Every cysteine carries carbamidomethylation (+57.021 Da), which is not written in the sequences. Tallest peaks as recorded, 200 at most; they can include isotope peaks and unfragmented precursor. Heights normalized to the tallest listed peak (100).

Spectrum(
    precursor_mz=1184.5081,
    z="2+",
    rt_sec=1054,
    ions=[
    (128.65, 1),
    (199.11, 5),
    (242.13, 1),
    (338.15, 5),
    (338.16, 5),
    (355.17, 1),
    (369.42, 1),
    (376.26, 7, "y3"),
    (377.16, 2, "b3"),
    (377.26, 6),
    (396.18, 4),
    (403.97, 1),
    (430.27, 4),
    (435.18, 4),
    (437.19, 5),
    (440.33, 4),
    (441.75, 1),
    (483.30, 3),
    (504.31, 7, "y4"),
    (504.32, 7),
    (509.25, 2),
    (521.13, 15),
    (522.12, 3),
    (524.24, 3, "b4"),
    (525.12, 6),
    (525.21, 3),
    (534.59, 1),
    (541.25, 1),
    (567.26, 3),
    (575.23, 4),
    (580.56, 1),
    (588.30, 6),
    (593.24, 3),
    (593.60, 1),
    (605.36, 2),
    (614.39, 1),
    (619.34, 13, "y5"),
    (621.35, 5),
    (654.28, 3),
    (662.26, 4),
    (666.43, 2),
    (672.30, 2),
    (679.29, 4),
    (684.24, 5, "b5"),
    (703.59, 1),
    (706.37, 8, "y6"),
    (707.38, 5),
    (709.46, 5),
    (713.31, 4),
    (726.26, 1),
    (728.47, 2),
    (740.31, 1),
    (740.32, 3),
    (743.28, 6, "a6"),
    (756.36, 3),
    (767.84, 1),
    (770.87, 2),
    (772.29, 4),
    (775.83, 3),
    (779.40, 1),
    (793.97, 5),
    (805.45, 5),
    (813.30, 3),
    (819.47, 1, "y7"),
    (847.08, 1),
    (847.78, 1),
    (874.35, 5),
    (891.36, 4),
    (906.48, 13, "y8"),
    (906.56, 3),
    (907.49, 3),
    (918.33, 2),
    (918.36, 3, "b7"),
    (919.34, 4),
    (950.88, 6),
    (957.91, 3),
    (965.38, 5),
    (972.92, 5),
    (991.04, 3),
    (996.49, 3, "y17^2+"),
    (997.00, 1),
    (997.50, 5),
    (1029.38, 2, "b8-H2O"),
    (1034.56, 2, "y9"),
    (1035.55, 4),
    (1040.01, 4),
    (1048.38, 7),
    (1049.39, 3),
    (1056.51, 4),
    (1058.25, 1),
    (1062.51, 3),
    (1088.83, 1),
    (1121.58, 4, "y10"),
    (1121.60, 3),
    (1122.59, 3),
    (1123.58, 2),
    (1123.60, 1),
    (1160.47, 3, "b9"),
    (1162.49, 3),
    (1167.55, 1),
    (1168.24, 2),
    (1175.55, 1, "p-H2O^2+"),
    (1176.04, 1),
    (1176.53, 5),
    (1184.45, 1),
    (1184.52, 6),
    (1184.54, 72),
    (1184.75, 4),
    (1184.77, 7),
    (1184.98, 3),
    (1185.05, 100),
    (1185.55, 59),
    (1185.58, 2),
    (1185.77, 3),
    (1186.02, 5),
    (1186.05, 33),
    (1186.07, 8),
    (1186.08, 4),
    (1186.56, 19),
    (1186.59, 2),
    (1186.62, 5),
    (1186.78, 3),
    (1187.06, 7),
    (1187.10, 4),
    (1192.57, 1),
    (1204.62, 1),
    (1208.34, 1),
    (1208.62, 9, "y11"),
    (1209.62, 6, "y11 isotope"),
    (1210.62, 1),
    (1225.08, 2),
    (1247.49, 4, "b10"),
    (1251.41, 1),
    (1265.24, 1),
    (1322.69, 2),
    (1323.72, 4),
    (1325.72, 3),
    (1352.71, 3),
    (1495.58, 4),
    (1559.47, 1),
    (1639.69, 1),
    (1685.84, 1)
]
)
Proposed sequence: SCEFCSFELSSQSLSDQTQK (near certain)
Chemical formula: C97H150N26O39S2
Calculated monoisotopic mass: 2366.9995 Da
Precursor mass error: +0.9 ppm
Bond coverage: 13 of 19
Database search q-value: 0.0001
Source protein: Sterol O-acyltransferase 2 (ARE2, P53629)
Measured neutral mass: 2367.002 Da
Order not shown by the fragments: S1-E3, S6-F7, E8-L9, T18-K20

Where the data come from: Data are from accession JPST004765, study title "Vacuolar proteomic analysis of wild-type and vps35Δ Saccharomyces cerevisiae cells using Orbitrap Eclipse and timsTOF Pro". Organism: Saccharomyces cerevisiae. The sample: strain: BY4741; material: isolated vacuoles; genotype: vps35 deletion; time: stationary phase. Peptides were produced with trypsin as the protease. Fragment tolerance: 0.5 m/z.